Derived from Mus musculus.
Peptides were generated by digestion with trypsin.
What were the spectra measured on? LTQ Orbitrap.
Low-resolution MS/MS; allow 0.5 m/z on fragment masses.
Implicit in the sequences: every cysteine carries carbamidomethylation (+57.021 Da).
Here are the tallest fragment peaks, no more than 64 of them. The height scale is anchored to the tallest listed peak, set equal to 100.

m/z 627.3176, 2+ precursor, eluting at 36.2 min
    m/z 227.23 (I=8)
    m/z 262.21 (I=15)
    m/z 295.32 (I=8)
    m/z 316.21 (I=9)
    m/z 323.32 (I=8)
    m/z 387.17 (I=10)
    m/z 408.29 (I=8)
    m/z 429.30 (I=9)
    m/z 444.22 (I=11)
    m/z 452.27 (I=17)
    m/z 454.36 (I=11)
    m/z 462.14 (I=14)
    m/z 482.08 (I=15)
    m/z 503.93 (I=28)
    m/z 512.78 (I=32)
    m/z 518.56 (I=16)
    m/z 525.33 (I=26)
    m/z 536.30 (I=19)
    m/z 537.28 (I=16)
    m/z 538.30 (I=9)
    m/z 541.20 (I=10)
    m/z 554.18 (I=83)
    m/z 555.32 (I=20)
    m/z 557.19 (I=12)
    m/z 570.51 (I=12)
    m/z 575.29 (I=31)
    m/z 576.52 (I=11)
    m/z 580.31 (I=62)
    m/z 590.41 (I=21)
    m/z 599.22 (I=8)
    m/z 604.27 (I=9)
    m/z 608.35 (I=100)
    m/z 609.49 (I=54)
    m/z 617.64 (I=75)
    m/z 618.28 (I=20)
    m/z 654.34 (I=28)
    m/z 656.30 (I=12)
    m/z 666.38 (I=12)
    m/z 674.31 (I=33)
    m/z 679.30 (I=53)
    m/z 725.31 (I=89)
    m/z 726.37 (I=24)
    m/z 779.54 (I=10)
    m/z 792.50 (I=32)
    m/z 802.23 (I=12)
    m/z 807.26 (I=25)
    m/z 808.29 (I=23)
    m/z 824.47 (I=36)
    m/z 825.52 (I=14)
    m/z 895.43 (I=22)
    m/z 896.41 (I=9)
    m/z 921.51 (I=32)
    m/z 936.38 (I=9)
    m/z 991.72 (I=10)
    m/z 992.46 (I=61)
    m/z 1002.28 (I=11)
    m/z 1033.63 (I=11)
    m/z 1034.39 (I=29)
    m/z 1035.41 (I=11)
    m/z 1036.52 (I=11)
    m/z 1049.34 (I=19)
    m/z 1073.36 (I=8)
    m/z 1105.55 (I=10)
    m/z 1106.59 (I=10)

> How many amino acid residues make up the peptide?
The peptide has 11 residues.

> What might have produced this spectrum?
TCAELVQEAAR(+6) - 0.99

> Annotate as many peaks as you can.
580.31 (y(5)), 992.46 (y(9)), 679.30 (y(6)), 674.31 (b(6)), 921.51 (y(8)), 792.50 (y(7)), 575.29 (b(5)), 618.28 (p-H2O 2+), 452.27 (y(4)), 262.21 (b(2)), 462.14 (b(4)), 656.30 (b(6)-H2O), 557.19 (b(5)-H2O), 802.23 (b(7)), 444.22 (b(4)-H2O), 323.32 (y(3)), 1073.36 (b(10))